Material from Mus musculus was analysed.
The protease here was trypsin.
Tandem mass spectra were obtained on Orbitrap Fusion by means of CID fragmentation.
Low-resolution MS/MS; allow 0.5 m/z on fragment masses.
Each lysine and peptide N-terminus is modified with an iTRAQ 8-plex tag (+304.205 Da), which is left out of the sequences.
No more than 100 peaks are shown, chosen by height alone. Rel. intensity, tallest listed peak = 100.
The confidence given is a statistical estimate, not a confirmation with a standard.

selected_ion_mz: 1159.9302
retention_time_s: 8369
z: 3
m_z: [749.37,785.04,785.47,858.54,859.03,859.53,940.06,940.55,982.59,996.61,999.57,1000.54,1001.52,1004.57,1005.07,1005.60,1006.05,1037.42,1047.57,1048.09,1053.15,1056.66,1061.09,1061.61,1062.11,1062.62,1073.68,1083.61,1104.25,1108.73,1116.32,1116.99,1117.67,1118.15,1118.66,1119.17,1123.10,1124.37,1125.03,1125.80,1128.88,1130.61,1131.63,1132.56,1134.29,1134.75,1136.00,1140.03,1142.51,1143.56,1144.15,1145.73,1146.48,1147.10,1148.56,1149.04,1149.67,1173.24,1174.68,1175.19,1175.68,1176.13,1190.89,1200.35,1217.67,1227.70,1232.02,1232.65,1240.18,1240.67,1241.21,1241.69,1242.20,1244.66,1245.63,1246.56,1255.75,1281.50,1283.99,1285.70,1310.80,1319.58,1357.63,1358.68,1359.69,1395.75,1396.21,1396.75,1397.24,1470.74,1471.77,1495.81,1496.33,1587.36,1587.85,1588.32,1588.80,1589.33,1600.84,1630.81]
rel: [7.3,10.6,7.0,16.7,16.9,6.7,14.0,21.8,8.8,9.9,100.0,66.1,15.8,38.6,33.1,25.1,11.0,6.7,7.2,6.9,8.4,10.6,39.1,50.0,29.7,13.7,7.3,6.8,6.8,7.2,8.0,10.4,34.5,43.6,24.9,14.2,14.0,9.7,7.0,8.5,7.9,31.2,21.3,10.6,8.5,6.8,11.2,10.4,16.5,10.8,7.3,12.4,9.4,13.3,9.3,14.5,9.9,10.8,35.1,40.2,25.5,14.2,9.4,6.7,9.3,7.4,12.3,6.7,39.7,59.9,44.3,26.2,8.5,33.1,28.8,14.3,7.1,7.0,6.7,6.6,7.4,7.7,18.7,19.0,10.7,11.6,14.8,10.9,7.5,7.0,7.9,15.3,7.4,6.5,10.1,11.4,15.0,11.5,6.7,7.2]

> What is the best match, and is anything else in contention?
FNKEQQNAFYEILNMPNLNEEQR
Probability correct: 99%
Other candidates: n/a

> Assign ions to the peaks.
999.57: y8; 1130.61: y9; 1244.66: y10; 1357.63: y11; 1470.74: y12; 1048.09: y17++; 1255.75: b5; 785.04: b8++; 858.54: b9++; 940.06: b10++; 1004.57: b11++; 1061.09: b12++; 1117.67: b13++; 1174.68: b14++; 1240.18: b15++; 1588.32: b21++; 1000.54: y8 M+1; 1131.63: y9 M+1; 1245.63: y10 M+1; 1358.68: y11 M+1; 1471.77: y12 M+1

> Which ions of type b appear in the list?
b5, b8, b9, b10, b11, b12, b13, b14, b15 and b21.

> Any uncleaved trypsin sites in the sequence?
Yes; the enzyme missed 1, after K3.

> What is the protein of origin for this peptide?
Immunoglobulin G-binding protein A (spa, P38507, Staphylococcus aureus), residues 158 to 180.

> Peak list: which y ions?
y8, y9, y10, y11, y12 and y17.